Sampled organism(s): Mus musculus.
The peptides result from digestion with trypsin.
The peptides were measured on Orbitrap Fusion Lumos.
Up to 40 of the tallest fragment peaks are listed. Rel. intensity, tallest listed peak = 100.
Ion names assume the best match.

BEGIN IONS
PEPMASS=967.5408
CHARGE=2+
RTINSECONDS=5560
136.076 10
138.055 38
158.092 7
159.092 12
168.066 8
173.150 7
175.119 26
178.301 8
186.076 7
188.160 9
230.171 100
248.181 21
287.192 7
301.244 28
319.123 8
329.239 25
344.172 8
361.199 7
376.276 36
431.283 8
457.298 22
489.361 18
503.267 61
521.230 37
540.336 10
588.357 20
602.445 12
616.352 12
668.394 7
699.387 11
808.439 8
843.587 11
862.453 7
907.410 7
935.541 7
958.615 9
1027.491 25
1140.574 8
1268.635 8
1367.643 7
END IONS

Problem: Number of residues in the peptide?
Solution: 12 residues.

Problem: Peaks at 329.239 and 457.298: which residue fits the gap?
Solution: The gap comes to 128.059. The residue that fits is glutamine (Q), residue mass 128.059.

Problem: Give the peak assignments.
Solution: 230.171 (tag ion), 301.244 (a1), 329.239 (b1), 376.276 (y1), 457.298 (b2), 489.361 (y2), 540.336 (b3-64), 602.445 (y3), 668.394 (b4-64), 843.587 (y5), 935.541 (parent-64(2+)), 958.615 (y6), 1027.491 (b7-64), 1140.574 (b8-64), 1268.635 (b9-64)

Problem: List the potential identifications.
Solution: [TMT6plex]-VQM[Oxidation]QEDDIQLLK[TMT6plex]
Confidence: high

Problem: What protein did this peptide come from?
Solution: Echinoderm microtubule-associated protein-like 1 (Eml1, Q05BC3), residues 45 to 56.

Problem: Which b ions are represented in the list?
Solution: b1 and b2.

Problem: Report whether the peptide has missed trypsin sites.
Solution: The peptide contains none.